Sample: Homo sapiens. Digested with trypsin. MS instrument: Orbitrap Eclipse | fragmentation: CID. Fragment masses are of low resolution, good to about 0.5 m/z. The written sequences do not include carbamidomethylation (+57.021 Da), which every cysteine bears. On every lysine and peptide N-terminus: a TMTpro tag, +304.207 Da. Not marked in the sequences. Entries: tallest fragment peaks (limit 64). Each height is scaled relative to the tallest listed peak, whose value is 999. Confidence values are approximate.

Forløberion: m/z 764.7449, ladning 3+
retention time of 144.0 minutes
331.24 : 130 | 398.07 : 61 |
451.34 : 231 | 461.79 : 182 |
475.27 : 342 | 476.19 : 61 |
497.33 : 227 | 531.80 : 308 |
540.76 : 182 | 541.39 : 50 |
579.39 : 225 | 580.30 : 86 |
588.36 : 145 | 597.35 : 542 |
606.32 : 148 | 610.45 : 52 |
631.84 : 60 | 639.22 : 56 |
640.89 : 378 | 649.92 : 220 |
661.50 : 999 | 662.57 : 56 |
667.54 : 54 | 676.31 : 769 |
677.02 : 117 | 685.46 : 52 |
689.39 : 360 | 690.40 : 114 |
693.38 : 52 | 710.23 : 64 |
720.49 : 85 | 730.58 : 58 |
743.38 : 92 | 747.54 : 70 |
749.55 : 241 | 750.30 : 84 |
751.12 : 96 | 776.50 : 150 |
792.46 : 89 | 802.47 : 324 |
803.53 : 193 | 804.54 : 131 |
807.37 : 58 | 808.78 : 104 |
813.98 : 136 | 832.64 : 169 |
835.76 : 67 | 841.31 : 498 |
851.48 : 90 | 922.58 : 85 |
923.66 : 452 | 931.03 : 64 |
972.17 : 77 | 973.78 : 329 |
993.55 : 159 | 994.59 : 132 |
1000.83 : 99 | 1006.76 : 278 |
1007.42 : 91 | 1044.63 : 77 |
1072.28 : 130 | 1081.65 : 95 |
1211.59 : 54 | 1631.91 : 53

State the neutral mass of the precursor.
2291.213 Da, i.e. (m/z − 1.00728) × 3.

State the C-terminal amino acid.
K, lysine.

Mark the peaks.
* 331.24 = y3²⁺
* 451.34 = y1
* 461.79 = b6²⁺
* 475.27 = b2-H2O
* 476.19 = b2-H2O+i
* 497.33 = b7²⁺
* 531.80 = b8-H2O²⁺
* 540.76 = b8²⁺
* 597.35 = b9-H2O²⁺
* 606.32 = b9²⁺
* 640.89 = b10-H2O²⁺
* 649.92 = b10²⁺
* 661.50 = y3
* 662.57 = y3+i
* 676.31 = b11-H2O²⁺
* 685.46 = b11²⁺
* 720.49 = b4
* 776.50 = y4
* 807.37 = b13-H2O²⁺
* 851.48 = b5
* 922.58 = b6
* 923.66 = y5
* 993.55 = b7
* 994.59 = y6
* 1081.65 = y7
* 1211.59 = b9
* 1631.91 = b13

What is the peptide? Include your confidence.
STQVMAASMSAFDPLK 99%

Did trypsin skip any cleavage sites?
Count: 0.

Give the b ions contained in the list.
b4, b5, b6, b7, b8, b9, b10, b11 and b13.

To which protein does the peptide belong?
Protein TFG (TFG, Q92734), residues 157 to 172.

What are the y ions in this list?
y1, y3, y4, y5, y6 and y7.